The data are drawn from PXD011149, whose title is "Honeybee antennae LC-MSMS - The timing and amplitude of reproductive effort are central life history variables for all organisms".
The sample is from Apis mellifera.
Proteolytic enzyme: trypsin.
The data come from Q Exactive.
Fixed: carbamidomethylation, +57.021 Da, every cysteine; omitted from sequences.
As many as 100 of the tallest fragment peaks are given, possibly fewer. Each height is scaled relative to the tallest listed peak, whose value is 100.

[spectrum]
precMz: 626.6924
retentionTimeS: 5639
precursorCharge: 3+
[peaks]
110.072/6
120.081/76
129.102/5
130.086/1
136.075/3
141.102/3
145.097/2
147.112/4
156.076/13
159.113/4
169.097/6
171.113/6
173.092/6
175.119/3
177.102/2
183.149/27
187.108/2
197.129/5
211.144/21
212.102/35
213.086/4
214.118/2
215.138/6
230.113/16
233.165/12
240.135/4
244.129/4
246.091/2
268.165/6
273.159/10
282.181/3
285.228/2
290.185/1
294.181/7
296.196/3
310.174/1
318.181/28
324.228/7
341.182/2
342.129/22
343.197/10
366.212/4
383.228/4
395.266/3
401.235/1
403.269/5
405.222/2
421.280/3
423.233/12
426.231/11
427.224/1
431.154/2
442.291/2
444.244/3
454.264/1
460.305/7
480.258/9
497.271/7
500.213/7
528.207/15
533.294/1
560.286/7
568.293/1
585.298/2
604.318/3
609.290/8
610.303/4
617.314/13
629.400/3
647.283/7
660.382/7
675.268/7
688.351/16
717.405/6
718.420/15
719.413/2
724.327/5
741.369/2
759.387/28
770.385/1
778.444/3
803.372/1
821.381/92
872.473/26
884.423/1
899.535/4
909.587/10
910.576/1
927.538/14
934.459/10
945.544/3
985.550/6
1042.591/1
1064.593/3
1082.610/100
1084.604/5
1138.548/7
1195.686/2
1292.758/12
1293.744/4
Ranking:
1. [+43.0058]-SVLTAAPLPLLAAGHGPLH | 90%
PTMs: carbamylation on the N-terminus
Molecular formula: C86H140N24O23
Monoisotopic mass: 1877.0523 Da
Share of listed intensity explained: 40%
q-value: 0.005
Organism: Apis mellifera
Precursor neutral mass: 1877.055 Da
Stretches of unproven order: S1-V2, P17-L18
What each peak is:
* 156.076 = y1 +H
* 366.212 = y3 +PL
* 423.233 = y4 +G
* 560.286 = y5 +H
* 617.314 = y6 +G
* 688.351 = y7 +A
* 759.387 = y8 +A
* 872.473 = y9 +L
* 985.550 = y10 +L
* 1082.610 = y11 +P
* 1195.686 = y12 +L
* 1292.758 = y13 +P
* 230.113 = b2 +[+43.0058]-SV
* 343.197 = b3 +L
* 444.244 = b4 +T
* 405.222 = y4-18
* 212.102 = b2-18
* 426.231 = b4-18
* 497.271 = b5-18
* 778.444 = b8-18
* 719.413 = b15-18^2
* 240.135 = int(AAP)
* 244.129 = int(TAA)
* 268.165 = int(GPL)
* 282.181 = int(APL)
* 324.228 = int(LPL)
* 341.182 = int(TAAP)
* 395.266 = int(PLLA)
* 421.280 = int(PLPL)
* 110.072 = imm. H